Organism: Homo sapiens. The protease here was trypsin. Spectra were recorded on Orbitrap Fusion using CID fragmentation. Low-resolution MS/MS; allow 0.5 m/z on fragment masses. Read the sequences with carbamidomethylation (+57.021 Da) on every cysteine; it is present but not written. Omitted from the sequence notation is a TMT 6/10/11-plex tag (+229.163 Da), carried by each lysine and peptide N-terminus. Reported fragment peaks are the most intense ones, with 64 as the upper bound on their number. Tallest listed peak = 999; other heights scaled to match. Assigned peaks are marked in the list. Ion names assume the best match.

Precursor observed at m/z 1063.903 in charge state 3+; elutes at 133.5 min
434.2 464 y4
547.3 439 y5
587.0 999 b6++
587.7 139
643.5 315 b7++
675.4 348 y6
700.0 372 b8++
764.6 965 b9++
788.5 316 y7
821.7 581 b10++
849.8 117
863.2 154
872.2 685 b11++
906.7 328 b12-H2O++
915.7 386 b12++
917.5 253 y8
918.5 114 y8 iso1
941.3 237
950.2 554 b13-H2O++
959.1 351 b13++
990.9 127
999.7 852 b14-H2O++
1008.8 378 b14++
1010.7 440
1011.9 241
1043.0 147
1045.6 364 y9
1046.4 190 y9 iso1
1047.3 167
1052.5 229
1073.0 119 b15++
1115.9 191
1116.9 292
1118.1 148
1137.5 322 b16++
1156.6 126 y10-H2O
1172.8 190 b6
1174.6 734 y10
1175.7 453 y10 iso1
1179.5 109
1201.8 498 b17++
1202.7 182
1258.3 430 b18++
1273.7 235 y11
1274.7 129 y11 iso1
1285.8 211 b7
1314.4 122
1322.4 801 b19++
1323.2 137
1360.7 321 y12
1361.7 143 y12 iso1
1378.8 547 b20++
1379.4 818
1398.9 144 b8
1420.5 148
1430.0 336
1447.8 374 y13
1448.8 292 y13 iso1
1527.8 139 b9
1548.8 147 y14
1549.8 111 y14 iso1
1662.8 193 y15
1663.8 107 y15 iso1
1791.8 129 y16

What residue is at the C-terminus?
R = arginine.

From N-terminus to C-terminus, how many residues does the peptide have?
24 residues in total.

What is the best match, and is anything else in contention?
KEVNQDILENTSSVEQELQITTGR (0.99)